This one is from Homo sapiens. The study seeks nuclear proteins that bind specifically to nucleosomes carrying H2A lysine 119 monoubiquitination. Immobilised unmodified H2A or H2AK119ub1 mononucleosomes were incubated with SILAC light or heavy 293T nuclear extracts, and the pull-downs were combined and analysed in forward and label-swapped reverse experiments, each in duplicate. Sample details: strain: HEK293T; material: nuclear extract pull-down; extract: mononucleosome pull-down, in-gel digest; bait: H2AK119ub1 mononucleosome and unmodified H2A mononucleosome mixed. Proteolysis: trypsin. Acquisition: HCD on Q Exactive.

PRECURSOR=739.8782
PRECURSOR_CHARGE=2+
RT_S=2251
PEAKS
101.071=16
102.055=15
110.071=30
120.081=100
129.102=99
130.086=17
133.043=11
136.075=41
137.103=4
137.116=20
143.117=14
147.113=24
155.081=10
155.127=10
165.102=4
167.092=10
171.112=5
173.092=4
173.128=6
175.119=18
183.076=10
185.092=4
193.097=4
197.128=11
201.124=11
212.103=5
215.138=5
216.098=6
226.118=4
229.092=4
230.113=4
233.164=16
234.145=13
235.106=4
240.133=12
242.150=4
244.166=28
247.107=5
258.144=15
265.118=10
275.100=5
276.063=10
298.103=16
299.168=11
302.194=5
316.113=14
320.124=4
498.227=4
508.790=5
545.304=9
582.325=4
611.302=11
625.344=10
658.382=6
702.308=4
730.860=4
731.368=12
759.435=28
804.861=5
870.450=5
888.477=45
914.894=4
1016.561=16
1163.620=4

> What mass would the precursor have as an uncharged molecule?
1477.742 Da, obtained as 2 × (m/z − 1.00728).

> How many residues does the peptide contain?
Residues: 12.

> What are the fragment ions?
imm. Q = 101.071, a1 = 102.055, imm. F = 120.081, a2 = 173.092, y1 = 175.119, b2-H2O = 183.076, b3-H2O = 298.103, b3 = 316.113, y8++ = 508.790, y4 = 545.304, y9++ = 582.325, y5 = 658.382, b6-H2O = 702.308, precursor-NH3++ = 731.368, y6 = 759.435, y7 = 888.477, y8 = 1016.561

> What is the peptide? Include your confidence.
{"EADFKETLLQER": "secure, 99%"}

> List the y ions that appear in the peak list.
y1, y4, y5, y6, y7, y8 and y9.

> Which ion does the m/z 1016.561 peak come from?
m/z 1016.561: y8, the last 8 residues (KETLLQER), charge 1+.

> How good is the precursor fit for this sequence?
Calculated m/z 739.8779 implies an error of +0.4 ppm.

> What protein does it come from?
Kinesin-like protein KIF20B (KIF20B, Q96Q89), residues 617 to 628.